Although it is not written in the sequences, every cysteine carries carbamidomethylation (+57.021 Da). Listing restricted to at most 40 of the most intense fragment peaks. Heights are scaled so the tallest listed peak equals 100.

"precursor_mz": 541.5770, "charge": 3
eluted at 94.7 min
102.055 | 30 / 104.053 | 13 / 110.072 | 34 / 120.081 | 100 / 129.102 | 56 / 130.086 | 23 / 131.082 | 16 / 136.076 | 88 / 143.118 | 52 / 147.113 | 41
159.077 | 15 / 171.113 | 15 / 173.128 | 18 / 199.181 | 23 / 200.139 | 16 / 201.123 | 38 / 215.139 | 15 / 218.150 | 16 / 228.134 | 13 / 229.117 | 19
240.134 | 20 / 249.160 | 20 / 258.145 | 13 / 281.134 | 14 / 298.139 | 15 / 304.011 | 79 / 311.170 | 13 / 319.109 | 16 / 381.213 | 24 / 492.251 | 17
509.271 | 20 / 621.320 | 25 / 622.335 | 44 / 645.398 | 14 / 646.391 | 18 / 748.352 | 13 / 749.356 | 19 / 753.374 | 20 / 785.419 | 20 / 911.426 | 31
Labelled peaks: immonium E (102.055) | immonium F (120.081) | y1-H2O (129.102) | y1-NH3 (130.086) | a2 (131.082) | immonium Y (136.076) | y1 (147.113) | b2 (159.077) | y2-H2O (200.139) | y2-NH3 (201.123) | y2 (218.150) | y3 (381.213) | y4 (509.271) | y6 (785.419)
Peptide: SAGCDAFEYIQYAK 90%
Elemental formula: C72H103N17O24S
Precursor error: +0.6 ppm
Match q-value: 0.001
Organism: Helicobacter cinaedi
Observed mass: 1621.709 Da
Order not fixed by the main ion series: S1-A2, G3-E8, Y9-I10

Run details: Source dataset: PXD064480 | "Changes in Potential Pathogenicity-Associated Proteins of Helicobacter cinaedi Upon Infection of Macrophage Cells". Organism of origin: Helicobacter cinaedi CCUG 18818 = ATCC BAA-847. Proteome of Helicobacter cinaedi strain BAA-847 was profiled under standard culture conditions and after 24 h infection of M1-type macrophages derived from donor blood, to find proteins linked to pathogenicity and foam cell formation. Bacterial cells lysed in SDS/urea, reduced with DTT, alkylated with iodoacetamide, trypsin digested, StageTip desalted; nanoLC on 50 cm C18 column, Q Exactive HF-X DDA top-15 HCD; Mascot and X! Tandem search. The sample: strain: ATCC BAA-847. Enzyme used for proteolysis: trypsin.